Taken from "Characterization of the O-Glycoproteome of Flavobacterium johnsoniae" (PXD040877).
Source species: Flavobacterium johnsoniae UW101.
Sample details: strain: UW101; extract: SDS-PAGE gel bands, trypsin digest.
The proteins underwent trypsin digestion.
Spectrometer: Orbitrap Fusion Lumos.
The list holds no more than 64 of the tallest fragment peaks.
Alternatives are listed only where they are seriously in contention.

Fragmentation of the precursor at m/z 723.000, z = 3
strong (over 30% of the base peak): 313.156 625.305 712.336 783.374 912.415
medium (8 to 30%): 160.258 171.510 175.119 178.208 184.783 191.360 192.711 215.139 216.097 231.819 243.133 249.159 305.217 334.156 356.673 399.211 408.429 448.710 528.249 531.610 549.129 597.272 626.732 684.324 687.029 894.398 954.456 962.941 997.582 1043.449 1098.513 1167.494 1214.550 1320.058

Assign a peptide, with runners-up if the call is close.
IEKEYQYDSVEASPESHR [confident]

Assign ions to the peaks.
- y(8), 912.415
- y(5), 625.305
- y(7), 783.374
- y(6), 712.336
- y(5)^2+, 313.156
- y(3), 399.211
- y(10), 1098.513
- y(1), 175.119
- y(8)-H2O, 894.398
- b(2), 243.133
- a(2), 215.139
- y(16)^2+, 962.941
- y(4), 528.249
- b(7), 954.456
- y(6)^2+, 356.673

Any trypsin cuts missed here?
Cleavage was missed after K3, for a total of 1.

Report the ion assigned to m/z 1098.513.
Ion y(10) is the peak at m/z 1098.513: the last 10 residues (SVEASPESHR), charge 1+.

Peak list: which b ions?
b2 and b7.

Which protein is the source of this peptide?
ABC transporter related (Fjoh_2622, A5FGL8), residues 50 to 67.